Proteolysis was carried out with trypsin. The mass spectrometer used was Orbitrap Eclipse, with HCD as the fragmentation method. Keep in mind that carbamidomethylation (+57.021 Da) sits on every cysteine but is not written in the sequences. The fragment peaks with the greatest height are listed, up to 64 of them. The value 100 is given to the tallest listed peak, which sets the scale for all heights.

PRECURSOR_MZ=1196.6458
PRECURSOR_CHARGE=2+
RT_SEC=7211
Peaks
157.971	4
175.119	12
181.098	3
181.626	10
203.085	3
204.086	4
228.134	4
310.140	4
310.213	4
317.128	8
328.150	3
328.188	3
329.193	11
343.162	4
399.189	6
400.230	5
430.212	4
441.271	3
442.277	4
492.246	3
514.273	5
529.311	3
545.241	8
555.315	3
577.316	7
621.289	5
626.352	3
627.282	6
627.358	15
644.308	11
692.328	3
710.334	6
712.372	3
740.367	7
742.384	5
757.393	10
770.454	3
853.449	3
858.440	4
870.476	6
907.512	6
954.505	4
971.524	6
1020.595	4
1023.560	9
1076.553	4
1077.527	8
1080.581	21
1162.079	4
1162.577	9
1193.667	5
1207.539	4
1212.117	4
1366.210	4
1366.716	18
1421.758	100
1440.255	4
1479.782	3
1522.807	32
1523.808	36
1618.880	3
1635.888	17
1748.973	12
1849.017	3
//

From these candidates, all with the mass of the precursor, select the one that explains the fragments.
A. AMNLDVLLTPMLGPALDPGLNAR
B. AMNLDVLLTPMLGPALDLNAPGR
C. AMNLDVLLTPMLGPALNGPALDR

The peptide is AMNLDVLLTPMLGPALDLNAPGR (B).

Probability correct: 99%
Peak labels: 175.119 is y1, 329.193 is y3, 400.230 is y4, 514.273 is y5, 627.358 is y6, 742.384 is y7, 1023.560 is y10, 1080.581 is y11, 1193.667 is y12, 1421.758 is y14, 1522.807 is y15, 1635.888 is y16, 1748.973 is y17, 203.085 is b2, 317.128 is b3, 430.212 is b4, 545.241 is b5, 644.308 is b6, 757.393 is b7, 870.476 is b8, 971.524 is b9, 627.282 is b6-NH3, 740.367 is b7-NH3, 853.449 is b8-NH3, 954.505 is b9-NH3, 228.134 is internal NL, 328.188 is internal LDV, 343.162 is internal NLD, 441.271 is internal LDVL, 1523.808 is y15 13C